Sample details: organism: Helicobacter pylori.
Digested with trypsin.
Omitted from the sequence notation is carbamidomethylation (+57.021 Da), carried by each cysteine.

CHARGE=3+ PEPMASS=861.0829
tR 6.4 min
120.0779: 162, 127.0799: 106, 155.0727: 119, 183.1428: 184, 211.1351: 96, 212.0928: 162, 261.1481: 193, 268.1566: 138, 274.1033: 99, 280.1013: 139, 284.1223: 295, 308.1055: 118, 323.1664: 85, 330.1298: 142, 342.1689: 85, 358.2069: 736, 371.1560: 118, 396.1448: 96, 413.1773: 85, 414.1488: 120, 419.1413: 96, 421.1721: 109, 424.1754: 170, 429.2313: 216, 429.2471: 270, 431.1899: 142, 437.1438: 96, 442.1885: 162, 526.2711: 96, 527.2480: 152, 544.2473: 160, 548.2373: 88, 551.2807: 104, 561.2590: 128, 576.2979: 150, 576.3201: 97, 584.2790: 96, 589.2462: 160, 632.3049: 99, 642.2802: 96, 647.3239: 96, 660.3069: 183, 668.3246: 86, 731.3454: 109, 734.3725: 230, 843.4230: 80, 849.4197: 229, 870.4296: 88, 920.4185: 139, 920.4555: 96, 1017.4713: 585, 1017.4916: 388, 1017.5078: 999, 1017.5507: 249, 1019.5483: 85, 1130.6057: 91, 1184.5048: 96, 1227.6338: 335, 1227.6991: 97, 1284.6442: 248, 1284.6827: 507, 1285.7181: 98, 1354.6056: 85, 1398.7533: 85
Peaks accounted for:
358.2069,y3 +PNK
429.2471,y4 +A
576.3201,y5 +F
734.3725,y7 +SA
849.4197,y8 +D
920.4555,y9 +A
1017.5078,y10 +P
1130.6057,y11 +L
1227.6338,y12 +P
1284.6442,y13 +G
431.1899,b4
1184.5048,b10
1354.6056,b12 +LG
413.1773,b4-18
526.2711,b5-18
527.2480,b5-17
584.2790,b6-17
731.3454,b7-17
274.1033,internal ADS
371.1560,internal PADS
421.1721,internal DSAF
120.0779,F immonium
Interpretation: SNQTLGFECFLGPLPADSAFAPNK (prob. 99%)
PTMs: only the fixed ones; Elemental formula: C116H173N29O36S; Precursor error: -1.9 ppm; Organism: Helicobacter pylori; Measured neutral mass: 2580.227 Da